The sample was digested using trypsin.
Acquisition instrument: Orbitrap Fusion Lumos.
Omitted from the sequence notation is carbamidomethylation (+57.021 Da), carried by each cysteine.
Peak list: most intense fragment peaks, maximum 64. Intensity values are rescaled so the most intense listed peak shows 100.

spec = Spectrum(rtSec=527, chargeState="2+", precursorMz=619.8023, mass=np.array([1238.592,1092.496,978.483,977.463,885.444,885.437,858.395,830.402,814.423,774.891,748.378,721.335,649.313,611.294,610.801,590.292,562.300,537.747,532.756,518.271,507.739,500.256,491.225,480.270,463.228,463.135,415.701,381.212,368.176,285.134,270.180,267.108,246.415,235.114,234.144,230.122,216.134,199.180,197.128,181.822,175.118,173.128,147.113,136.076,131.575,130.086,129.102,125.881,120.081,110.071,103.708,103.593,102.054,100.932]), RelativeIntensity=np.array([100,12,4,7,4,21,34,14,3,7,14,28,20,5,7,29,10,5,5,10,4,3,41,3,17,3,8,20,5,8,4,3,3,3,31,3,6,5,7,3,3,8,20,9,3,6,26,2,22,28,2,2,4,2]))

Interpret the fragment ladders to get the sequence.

Given a precursor m/z of 619.8023 and a charge of 2+, the neutral mass equals 1237.590 Da.

y ions in order from the C-terminus, measured from water plus a proton (19.018):
y1 147.113: +128.095 = K
y2 234.144: +87.031 = S
y3 381.212: +147.068 = F
y4 518.271: +137.059 = H
y5 649.313: +131.042 = M
y6 748.378: +99.065 = V
y7 885.437: +137.059 = H
End of the y ladder to MH+: 353.16 = an unassigned stretch

b ladder as read from the N-terminus, with a proton (1.007) as the base:
b(n) 491.225: +490.218 = an unassigned stretch
b(n) 590.292: +99.067 = V
b(n) 721.335: +131.043 = M
b(n) 858.395: +137.060 = H
b(n) 1092.496: +234.101 = perhaps A + Y, or F + S, or H + P (order unknown)
Last b ion to MH+ minus water: 128.09 = K

Result: [353.16 Da]HVMHFSK, incomplete where a mass is shown.

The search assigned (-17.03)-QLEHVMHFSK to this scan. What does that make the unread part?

353.16 Da is (-17.03)-QLE, whose residues add up to 353.159.
Calculated mass 1237.591 Da; observed 1237.590 Da.

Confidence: 0.99
Fragment matches:
m/z 102.054: imm E
m/z 110.071: imm H
m/z 120.081: imm F
m/z 129.102: y1-18
m/z 130.086: y1-17
m/z 147.113: y1
m/z 197.128: a2
m/z 216.134: y2-18
m/z 234.144: y2
m/z 267.108: internal EH
m/z 285.134: internal HF
m/z 368.176: internal HVM
m/z 381.212: y3
m/z 463.228: a4
m/z 491.225: b4
m/z 500.256: y4-18
m/z 507.739: y8^2
m/z 518.271: y4
m/z 537.747: b9-18^2
m/z 562.300: a5
m/z 590.292: b5
m/z 610.801: parent-18^2
m/z 611.294: parent-17^2
m/z 649.313: y5
m/z 721.335: b6
m/z 748.378: y6
m/z 830.402: a7
m/z 858.395: b7
m/z 885.437: y7
m/z 1092.496: b9
m/z 1238.592: parent